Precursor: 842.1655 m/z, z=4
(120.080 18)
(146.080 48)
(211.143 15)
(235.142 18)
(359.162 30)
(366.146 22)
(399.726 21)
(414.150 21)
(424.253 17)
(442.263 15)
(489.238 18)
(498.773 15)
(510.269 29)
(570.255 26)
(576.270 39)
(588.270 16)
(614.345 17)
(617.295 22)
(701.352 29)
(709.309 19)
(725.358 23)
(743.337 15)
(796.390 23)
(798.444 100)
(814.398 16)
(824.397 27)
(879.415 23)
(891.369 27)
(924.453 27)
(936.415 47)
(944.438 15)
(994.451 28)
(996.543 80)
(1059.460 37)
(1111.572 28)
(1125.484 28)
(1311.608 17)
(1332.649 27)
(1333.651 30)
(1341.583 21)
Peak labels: 798.444 y8 | 399.726 y8²⁺ | 996.543 y10 +PT | 498.773 y10²⁺ | 1111.572 y11 +D | 824.397 y33⁴⁺ | 725.358 b7 | 796.390 b8 +A | 924.453 b9 +Q | 1311.608 b14 | 994.451 b10-NH3 | 510.269 internal PAQNV | 120.080 imm(F)
Candidates, best first:
  APQATQQAQSTGAAPAPSFSDELDPTPAQNVAAK, tentative

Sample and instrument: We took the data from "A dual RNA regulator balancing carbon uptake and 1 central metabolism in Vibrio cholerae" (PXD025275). Sample: Vibrio cholerae O1 biovar El Tor str. N16961. Enzyme used for proteolysis: trypsin. Note that the data were acquired on Q Exactive Plus with HCD fragmentation.